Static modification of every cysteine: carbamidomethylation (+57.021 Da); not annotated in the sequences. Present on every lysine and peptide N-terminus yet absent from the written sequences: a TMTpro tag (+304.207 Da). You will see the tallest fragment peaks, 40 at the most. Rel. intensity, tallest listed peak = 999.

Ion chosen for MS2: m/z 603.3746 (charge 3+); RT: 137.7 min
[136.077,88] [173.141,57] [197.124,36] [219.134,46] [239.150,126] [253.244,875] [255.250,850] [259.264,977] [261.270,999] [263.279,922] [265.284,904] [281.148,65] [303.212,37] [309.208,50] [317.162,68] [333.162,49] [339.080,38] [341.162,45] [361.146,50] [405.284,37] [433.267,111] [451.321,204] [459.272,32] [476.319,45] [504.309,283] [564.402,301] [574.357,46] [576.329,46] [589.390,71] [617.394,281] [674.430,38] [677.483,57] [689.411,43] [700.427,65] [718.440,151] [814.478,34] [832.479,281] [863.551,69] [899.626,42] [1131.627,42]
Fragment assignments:
451.32: y1 +K
564.40: y2 +L
677.48: y3 +I
863.55: y5 +GE
433.27: b1 +Q
504.31: b2 +A
617.39: b3 +L
718.44: b4 +T
832.48: b5 +N
1131.63: b8 +LGE
700.43: b4-18
814.48: b5-18
405.28: a1
476.32: a2
589.39: a3
Ranking:
1. QALTNLGEILK (99%)
Modifications: only the fixed ones
Molecular formula: C69[13C]14H144N16[15N]4O23
Theoretical neutral mass: 1807.1064 Da
Precursor mass error: -2.5 ppm
Intensity explained: 24%
Bonds covered: 9 of 10
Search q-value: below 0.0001
Measured neutral mass: 1807.102 Da

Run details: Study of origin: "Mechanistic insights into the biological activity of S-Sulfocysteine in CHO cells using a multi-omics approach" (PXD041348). Sample from Cricetulus griseus. Sample details: run type: fraction series; strain: CHO-K1 GS; material: cells; extract: tryptic peptides, high pH reversed-phase fraction; fraction: fraction 3. Proteins were cut into peptides with trypsin. MS used: timsTOF Pro.